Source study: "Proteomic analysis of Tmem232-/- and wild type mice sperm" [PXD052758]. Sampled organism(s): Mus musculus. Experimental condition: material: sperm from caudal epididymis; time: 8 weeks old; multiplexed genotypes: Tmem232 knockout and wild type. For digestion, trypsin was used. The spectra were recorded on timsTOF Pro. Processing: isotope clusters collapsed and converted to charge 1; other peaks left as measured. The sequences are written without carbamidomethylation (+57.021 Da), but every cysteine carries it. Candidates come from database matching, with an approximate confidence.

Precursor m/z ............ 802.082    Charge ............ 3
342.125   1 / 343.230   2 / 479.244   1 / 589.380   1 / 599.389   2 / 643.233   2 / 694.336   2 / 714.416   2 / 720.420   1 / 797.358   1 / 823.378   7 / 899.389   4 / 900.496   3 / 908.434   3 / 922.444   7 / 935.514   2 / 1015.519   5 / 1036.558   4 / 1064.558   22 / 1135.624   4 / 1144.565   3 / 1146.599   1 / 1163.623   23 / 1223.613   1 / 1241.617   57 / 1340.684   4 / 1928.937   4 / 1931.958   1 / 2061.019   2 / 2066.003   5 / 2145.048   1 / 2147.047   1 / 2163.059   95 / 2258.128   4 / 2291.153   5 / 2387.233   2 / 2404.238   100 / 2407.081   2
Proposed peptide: IKPHLMSQEVPEDWDKQPVK - 0.99
Chemical formula: C108H170N28O32S
Theoretical neutral mass: 2403.2257 Da
Matched intensity: 92%
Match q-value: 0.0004
Organism: Mus musculus
Order not fixed by the main ion series: S7-Q8, K16-V19
Labelled peaks:
* 599.389 = y5
* 714.416 = y6
* 900.496 = y7
* 1015.519 = y8
* 1144.565 = y9
* 1241.617 = y10
* 1340.684 = y11
* 908.434 = y15 2+
* 1928.937 = y16
* 2066.003 = y17
* 2163.059 = y18
* 2291.153 = y19
* 589.380 = b5
* 720.420 = b6
* 935.514 = b8
* 1064.558 = b9
* 1163.623 = b10
* 2258.128 = b19
* 1223.613 = y10-H2O
* 2145.048 = y18-H2O
* 1146.599 = b10-NH3
* 1036.558 = a9
* 1135.624 = a10
* 2404.238 = prec
* 479.244 = internal PHLM
* 643.233 = internal PEDWD
* 694.336 = internal PHLMSQ